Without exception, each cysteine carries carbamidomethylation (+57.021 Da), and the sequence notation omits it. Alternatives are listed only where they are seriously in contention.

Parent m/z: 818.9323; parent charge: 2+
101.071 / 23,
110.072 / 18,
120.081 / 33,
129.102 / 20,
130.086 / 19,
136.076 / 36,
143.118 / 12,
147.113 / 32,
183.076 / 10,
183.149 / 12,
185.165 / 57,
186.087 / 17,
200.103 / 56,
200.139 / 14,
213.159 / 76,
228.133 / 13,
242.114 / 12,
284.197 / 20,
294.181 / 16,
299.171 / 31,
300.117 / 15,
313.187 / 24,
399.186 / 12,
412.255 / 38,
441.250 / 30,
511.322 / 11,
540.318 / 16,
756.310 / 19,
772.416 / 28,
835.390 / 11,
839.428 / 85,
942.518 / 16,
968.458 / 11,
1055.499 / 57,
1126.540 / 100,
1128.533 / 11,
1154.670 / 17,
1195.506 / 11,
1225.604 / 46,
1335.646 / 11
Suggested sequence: VLAQVASEPSDVFFK
Chance of being right: 0.99
Matched intensity: 78%
Cleavages seen: 10 of 14
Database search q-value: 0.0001
Source protein: Uncharacterized protein col6a3 isoform X1 (col6a3, A0AC58GGD6)
Species: Danio rerio
Labelled peaks: 101.071 immonium Q, 120.081 immonium F, 129.102 y1-H2O, 130.086 y1-NH3, 147.113 y1, 185.165 a2, 200.103 internal AQ, 200.139 internal QV-CO, 213.159 b2, 228.133 internal QV, 284.197 b3, 294.181 y2, 299.171 internal AQV, 300.117 internal PSD, 313.187 internal LAQ, 399.186 internal PSDV, 412.255 b4, 441.250 y3, 511.322 b5, 540.318 y4, 839.428 y7, 1055.499 y9, 1126.540 y10, 1225.604 y11, 1335.646 y12-H2O

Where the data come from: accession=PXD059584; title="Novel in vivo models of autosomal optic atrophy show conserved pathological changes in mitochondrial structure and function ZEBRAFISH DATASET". The sample was taken from Danio rerio. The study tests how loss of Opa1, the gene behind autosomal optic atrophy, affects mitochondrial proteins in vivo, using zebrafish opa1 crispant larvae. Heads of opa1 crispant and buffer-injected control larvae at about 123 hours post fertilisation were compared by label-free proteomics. Sample details: material: larval heads. The proteins were cleaved with trypsin. Spectra from Q Exactive. Processing: isotope clusters collapsed and converted to charge 1; other peaks left as measured.